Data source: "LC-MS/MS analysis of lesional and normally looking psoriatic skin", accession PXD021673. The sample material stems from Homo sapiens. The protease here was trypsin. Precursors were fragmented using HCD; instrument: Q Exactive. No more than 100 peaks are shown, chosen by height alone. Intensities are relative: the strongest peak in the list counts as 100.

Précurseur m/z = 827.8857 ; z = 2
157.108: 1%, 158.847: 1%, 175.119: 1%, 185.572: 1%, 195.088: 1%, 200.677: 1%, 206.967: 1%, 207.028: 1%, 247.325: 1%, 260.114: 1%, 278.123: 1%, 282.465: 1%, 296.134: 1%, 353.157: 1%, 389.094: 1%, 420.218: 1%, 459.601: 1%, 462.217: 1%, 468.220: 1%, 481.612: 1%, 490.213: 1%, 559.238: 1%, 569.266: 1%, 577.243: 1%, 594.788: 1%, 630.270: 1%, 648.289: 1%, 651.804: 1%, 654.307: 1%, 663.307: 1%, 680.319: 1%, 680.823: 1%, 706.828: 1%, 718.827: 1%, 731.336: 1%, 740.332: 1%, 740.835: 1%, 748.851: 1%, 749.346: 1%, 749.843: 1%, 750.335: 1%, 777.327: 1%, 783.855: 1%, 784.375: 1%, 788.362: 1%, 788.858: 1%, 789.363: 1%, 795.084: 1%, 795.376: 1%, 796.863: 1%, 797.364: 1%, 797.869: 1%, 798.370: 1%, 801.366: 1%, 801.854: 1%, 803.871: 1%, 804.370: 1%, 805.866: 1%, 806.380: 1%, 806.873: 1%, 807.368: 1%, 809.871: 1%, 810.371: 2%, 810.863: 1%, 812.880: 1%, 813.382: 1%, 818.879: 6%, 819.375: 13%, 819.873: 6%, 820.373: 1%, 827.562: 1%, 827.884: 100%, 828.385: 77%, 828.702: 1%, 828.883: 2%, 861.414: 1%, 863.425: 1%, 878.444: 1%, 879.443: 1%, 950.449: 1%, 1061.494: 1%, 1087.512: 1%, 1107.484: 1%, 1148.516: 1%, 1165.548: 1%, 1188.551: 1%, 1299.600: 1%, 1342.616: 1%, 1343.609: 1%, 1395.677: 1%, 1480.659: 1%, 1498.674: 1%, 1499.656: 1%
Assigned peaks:
175.119	y1 +R
420.218	y4 +SGT
878.444	y8
1165.548	y11 +SAE
651.804	y12++ +H
680.319	y13++ +G
748.851	y14++ +H
296.134	b3 +ASH
353.157	b4 +G
490.213	b5 +H
577.243	b6 +S
648.289	b7 +A
777.327	b8 +E
1107.484	b11 +SSR
1480.659	b15
157.108	y1-H2O
861.414	y8-NH3
1061.494	y10-NH3
1148.516	y11-NH3
1342.616	y13-NH3
740.332	y14-NH3++
783.855	y15-NH3++
278.123	b3-H2O
559.238	b6-H2O
630.270	b7-H2O
462.217	a5
818.879	precursor-H2O++
819.375	precursor-NH3++
827.884	precursor++
195.088	int. HG
680.823	y13++ iso1
740.835	y14-NH3++ iso1
749.346	y14++ iso1
749.843	y14++ iso2
819.873	precursor-NH3++ iso1
820.373	precursor-NH3++ iso2
828.385	precursor++ iso1
828.883	precursor++ iso2
879.443	y8 iso1
1343.609	y13-NH3 iso1
Candidate: ASHGHSAESSRQSGTR
Posterior probability: 0.99
Modifications: none
Chemical formula: C63H103N27O26
Calculated mass: 1653.7568 Da
Mass error: +0.1 ppm
Explained intensity: 88%
Backbone bonds with an ion: 10 of 15
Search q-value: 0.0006
Source protein: Filaggrin (FLG, P20930)
Species: Homo sapiens
Residues whose order the peaks leave open: A1-S2, S9-R11, S13-T15